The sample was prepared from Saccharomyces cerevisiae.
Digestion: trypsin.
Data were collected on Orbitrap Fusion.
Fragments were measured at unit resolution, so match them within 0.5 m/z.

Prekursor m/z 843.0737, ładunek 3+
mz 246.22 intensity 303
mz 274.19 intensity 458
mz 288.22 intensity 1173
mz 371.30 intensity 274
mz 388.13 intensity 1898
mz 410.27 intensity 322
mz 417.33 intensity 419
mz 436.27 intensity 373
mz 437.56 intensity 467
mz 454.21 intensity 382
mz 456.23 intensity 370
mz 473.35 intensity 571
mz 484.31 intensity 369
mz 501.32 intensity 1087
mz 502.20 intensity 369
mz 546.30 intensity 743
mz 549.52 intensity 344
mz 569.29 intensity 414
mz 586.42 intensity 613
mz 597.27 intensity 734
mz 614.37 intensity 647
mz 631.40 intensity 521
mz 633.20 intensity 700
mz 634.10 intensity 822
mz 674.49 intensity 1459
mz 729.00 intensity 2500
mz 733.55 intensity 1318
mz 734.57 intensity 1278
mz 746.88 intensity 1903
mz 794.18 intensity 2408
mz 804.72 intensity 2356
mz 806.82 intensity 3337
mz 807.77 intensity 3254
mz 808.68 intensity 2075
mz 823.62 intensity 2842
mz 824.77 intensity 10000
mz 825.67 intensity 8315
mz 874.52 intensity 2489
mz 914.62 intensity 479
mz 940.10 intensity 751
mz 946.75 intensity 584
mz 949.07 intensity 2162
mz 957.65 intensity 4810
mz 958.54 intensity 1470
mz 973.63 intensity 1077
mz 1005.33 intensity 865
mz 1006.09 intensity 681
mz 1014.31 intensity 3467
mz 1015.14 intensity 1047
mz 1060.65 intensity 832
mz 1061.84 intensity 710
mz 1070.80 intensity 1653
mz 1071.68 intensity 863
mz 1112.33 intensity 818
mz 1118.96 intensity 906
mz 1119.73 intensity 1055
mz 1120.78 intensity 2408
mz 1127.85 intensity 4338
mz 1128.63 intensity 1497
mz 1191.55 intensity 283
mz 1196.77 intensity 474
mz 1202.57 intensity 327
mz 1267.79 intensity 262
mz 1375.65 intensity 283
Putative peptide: C[Carbamidomethyl]LNLISDSNINNSSVAEKEEIR plus a sodium ion in place of a proton (+21.982 Da), site not determined 90%
Protein match: SWI/SNF complex subunit SWI3 (SWI3, P32591) | Protein positions: 743-764 | Taxon: Saccharomyces cerevisiae | Measured neutral mass: 2526.199 Da
Assignments:
mz 246.22 intensity 303 a_2
mz 274.19 intensity 458 b_2
mz 288.22 intensity 1173 y_2
mz 371.30 intensity 274 n/a
mz 388.13 intensity 1898 b_3
mz 410.27 intensity 322 n/a
mz 417.33 intensity 419 y_3
mz 436.27 intensity 373 n/a
mz 437.56 intensity 467 n/a
mz 454.21 intensity 382 n/a
mz 456.23 intensity 370 n/a
mz 473.35 intensity 571 a_4
mz 484.31 intensity 369 b_4-NH3
mz 501.32 intensity 1087 b_4
mz 502.20 intensity 369 b_4+i
mz 546.30 intensity 743 y_4
mz 549.52 intensity 344 n/a
mz 569.29 intensity 414 n/a
mz 586.42 intensity 613 a_5
mz 597.27 intensity 734 b_5-NH3
mz 614.37 intensity 647 b_5
mz 631.40 intensity 521 y_11²⁺
mz 633.20 intensity 700 n/a
mz 634.10 intensity 822 b_11²⁺
mz 674.49 intensity 1459 y_5
mz 729.00 intensity 2500 n/a
mz 733.55 intensity 1318 n/a
mz 734.57 intensity 1278 n/a
mz 746.88 intensity 1903 n/a
mz 794.18 intensity 2408 n/a
mz 804.72 intensity 2356 n/a
mz 806.82 intensity 3337 n/a
mz 807.77 intensity 3254 n/a
mz 808.68 intensity 2075 n/a
mz 823.62 intensity 2842 n/a
mz 824.77 intensity 10000 n/a
mz 825.67 intensity 8315 n/a
mz 874.52 intensity 2489 y_7
mz 914.62 intensity 479 n/a
mz 940.10 intensity 751 n/a
mz 946.75 intensity 584 n/a
mz 949.07 intensity 2162 n/a
mz 957.65 intensity 4810 y_17²⁺
mz 958.54 intensity 1470 n/a
mz 973.63 intensity 1077 y_8
mz 1005.33 intensity 865 n/a
mz 1006.09 intensity 681 n/a
mz 1014.31 intensity 3467 y_18²⁺
mz 1015.14 intensity 1047 n/a
mz 1060.65 intensity 832 y_9
mz 1061.84 intensity 710 y_9+i
mz 1070.80 intensity 1653 y_19²⁺
mz 1071.68 intensity 863 n/a
mz 1112.33 intensity 818 n/a
mz 1118.96 intensity 906 n/a
mz 1119.73 intensity 1055 n/a
mz 1120.78 intensity 2408 b_20²⁺
mz 1127.85 intensity 4338 y_20²⁺
mz 1128.63 intensity 1497 n/a
mz 1191.55 intensity 283 n/a
mz 1196.77 intensity 474 n/a
mz 1202.57 intensity 327 n/a
mz 1267.79 intensity 262 n/a
mz 1375.65 intensity 283 y_12